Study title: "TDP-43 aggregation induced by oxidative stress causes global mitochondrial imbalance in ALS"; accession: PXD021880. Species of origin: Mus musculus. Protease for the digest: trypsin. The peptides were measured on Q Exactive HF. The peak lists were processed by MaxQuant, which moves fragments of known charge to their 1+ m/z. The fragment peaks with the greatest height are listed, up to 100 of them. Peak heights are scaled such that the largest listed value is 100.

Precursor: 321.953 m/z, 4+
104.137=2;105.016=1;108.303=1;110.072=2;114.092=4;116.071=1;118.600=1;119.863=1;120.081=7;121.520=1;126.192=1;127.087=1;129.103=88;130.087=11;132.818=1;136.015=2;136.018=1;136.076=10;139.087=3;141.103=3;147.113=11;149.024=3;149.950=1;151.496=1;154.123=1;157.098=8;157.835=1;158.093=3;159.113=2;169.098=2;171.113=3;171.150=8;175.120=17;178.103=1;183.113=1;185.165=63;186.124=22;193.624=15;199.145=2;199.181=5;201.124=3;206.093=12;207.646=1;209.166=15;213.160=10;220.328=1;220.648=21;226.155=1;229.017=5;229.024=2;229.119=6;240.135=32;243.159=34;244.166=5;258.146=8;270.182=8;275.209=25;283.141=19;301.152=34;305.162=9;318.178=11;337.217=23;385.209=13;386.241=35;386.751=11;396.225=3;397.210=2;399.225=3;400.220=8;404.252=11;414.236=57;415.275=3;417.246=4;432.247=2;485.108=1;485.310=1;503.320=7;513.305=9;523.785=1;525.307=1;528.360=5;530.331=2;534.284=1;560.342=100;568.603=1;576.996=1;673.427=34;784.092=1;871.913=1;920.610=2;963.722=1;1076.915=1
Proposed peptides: {"GKDIVVLGVEKK": "99%"}
Formula: C58H105N15O17; Monoisotopic mass: 1283.7813 Da; Protein match: Proteasome subunit alpha type-7 (Psma7, Q9Z2U0); Taxon: Mus musculus; Measured neutral mass: 1283.783 Da; Order not shown by the fragments: G1-K2
Assignments: 560.342 [y_5+] | 129.103 [y_1-H2O+] | 185.165 [internal IV-CO] | 414.236 [b_4+] | 386.241 [y_3-H2O+] | 301.152 [b_3+] | 243.159 [y_4-H2O++] | 673.427 [y_6+] | 240.135 [internal EK-H2O] | 275.209 [y_2+] | 337.217 [y_6++] | 186.124 [b_2+] | 283.141 [b_3-H2O+] | 193.624 [y_3-H2O++] | 386.751 [y_7++] | 404.252 [y_3+] | 130.087 [y_1-NH3+] | 147.113 [y_1+] | 213.160 [internal IV] | 513.305 [b_5+] | 270.182 [internal VLG] | 171.150 [internal VV-CO] | 157.098 [internal GV] | 258.146 [internal EK] | 503.320 [y_4+] | 229.119 [internal DI] | 399.225 [internal LGVE] | 396.225 [b_4-H2O+] | 171.113 [internal LG] | 201.124 [internal DI-CO] | 397.210 [b_4-NH3+] | 199.145 [internal VV] | 169.098 [b_2-NH3+] | 485.310 [y_4-H2O+]